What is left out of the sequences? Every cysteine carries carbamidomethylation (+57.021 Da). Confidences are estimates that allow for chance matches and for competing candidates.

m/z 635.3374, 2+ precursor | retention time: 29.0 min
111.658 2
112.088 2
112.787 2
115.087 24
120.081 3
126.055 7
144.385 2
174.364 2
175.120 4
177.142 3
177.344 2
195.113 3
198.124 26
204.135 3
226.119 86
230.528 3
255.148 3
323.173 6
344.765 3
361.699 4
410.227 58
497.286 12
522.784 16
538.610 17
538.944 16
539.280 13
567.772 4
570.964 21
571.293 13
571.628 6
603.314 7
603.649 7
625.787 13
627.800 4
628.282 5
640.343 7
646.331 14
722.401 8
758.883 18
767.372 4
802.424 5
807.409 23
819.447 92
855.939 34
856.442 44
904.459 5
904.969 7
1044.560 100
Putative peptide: PQPQPPQPQPR
Conf.: very high, 99%
Mods: none | Molecular formula: C56H88N18O16 | Precursor error: -1.8 ppm | Share of listed intensity explained: 56% | Protein match: Myocyte-specific enhancer factor 2A (MEF2A, Q02078) | Residues: 437-447 | Taxon: Homo sapiens | Observed mass: 1268.660 Da | Stretches of unproven order: P1-Q2, P6-Q7, P8-P10
Matched peaks: y1 +R 175.120 | y4 +PQP 497.286 | y6 +PQ 722.401 | y6(2+) 361.699 | y7 +P 819.447 | y7(2+) 410.227 | y9 +PQ 1044.560 | y9(2+) 522.784 | b2 +PQ 226.119 | b3 +P 323.173 | y2-NH3 255.148 | y7-NH3 802.424 | a2 198.124 | internal-PP 195.113 | immonium R-NH3 112.088

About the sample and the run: Species: Homo sapiens. Fragmentation type: HCD.